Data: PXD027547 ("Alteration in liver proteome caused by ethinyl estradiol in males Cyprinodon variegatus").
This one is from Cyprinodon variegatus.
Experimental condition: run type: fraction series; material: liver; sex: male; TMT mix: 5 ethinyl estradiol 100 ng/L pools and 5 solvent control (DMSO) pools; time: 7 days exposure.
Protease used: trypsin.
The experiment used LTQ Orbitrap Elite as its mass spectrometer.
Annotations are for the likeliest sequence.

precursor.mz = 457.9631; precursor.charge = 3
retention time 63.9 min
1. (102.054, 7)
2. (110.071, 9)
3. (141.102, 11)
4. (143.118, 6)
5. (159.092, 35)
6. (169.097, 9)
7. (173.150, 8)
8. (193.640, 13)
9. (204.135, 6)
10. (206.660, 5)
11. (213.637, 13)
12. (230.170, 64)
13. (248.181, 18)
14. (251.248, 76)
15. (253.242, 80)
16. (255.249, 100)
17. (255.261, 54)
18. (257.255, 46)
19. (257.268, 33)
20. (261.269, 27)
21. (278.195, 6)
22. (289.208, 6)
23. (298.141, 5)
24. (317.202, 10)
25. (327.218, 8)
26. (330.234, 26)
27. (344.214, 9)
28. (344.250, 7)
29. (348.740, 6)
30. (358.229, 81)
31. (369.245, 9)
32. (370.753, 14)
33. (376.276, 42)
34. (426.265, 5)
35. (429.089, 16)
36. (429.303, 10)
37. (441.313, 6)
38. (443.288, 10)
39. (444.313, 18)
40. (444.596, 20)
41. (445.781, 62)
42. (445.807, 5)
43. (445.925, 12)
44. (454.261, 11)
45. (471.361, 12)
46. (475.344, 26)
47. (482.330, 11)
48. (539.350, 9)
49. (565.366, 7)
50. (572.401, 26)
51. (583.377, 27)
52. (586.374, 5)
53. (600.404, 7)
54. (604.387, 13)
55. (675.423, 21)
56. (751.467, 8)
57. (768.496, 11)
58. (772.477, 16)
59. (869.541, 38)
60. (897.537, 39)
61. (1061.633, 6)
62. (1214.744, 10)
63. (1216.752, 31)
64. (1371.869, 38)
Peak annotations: 102.05: imm. E, 193.64: b1++, 230.17: whole tag, 298.14: int PAE, 376.28: y1, 471.36: a2, 475.34: y2, 482.33: b2-NH3, 583.38: b3-NH3, 586.37: y3-H2O, 600.40: b3, 604.39: y3, 675.42: y4, 751.47: b5-NH3, 768.50: b5, 772.48: y5, 869.54: a6, 897.54: b6, 1371.87: precursor
Top candidate: [TMT6plex]-RLTPAEVK[TMT6plex] - very high, 99%
Mods: a TMT 6/10/11-plex tag on the N-terminus and a TMT 6/10/11-plex tag on K8; Elemental formula: C56[13C]8H112N14[15N]2O16; Monoisotopic mass: 1370.8651 Da; Error: +1.7 ppm; Intensity explained: 29%; Bond coverage: 6 of 7; Species: Cyprinodon variegatus